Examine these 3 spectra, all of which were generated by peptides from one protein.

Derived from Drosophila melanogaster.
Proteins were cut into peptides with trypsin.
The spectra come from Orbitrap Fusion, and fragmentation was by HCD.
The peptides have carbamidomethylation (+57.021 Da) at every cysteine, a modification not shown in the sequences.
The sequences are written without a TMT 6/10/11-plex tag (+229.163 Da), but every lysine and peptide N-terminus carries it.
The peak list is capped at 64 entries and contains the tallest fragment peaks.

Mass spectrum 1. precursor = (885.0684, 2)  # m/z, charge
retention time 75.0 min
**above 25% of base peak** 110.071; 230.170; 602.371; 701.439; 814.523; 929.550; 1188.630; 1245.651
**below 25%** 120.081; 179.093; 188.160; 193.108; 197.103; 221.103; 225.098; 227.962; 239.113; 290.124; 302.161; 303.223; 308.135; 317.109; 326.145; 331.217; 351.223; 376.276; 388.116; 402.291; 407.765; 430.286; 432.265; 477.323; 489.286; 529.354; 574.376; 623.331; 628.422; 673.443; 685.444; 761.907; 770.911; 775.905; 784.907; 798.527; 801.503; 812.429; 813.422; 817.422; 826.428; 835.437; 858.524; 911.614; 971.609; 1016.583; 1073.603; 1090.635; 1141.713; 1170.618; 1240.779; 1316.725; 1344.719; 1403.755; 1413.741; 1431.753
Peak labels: y1 +K 376.28, y2 +T 477.32, y5 +PNI 801.50, y6 +G 858.52, y7 +I 971.61, y9 +GL 1141.71, y10 +V 1240.78, b1 +T 331.22, b2 +V 430.29, b3 +V 529.35, b4 +V 628.42, b5 +G 685.44, b6 +L 798.53, b7 +I 911.61, a1 303.22, a2 402.29, intact tag 230.17
Peptide: TVVVGLIGPNITK (confidence 99%)

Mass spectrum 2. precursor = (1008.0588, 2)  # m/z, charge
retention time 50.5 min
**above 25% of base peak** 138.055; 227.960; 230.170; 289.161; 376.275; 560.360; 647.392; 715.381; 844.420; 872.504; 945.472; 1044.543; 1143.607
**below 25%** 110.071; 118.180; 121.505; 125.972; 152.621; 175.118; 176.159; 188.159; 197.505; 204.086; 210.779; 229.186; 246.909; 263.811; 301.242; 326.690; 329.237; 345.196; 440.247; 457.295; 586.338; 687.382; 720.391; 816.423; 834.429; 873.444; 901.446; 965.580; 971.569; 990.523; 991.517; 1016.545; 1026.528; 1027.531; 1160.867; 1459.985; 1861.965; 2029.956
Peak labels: y1 +K 376.28, y3 +PS 560.36, y4 +S 647.39, y6 +PQ 872.50, y7 +V 971.57, b1 +V 329.24, b2 +Q 457.30, b3 +E 586.34, b4 +E 715.38, b5 +E 844.42, b6 +T 945.47, b7 +V 1044.54, b8 +V 1143.61, b7-H2O 1026.53, a1 301.24, a4 687.38, a5 816.42, a7 1016.55, intact tag 230.17, b7-H2O iso1 1027.53
Peptide: VQEEETVVPQSPSK (confidence 99%)

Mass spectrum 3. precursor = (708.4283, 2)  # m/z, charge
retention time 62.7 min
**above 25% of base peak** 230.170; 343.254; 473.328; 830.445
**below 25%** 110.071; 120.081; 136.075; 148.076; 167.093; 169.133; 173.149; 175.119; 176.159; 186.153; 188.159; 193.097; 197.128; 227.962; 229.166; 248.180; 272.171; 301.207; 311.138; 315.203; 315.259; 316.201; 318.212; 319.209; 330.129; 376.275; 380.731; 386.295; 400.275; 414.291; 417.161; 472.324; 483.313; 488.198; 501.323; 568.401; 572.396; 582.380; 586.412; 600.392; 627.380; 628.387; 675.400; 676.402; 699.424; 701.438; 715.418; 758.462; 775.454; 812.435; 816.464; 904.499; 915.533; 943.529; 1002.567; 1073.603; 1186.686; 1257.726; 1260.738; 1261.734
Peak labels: y1 +K 376.28, y2 +P 473.33, y3 +I 586.41, y4 +D 701.44, y5 +D 816.46, y6 +V 915.53, y7 +S 1002.57, y8 +A 1073.60, b1 +L 343.25, b2 +A 414.29, b3 +S 501.32, b4 +V 600.39, b5 +D 715.42, b6 +D 830.45, b7 +I 943.53, y3-H2O 568.40, b3-H2O 483.31, b4-H2O 582.38, b6-H2O 812.44, a1 315.26, a2 386.30, a4 572.40, p-H2O 2+ 699.42, int(VDD) 330.13, int(SVDD) 417.16, intact tag 230.17
Peptide: LASVDDIPK (confidence 99%)

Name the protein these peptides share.
DNA-binding protein modulo (mod, P13469).

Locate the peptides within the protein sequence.
VQEEETVVPQSPSK (32-45), TVVVGLIGPNITK (259-271), LASVDDIPK (302-310).

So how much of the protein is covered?
7%, that is 36 of 542 residues.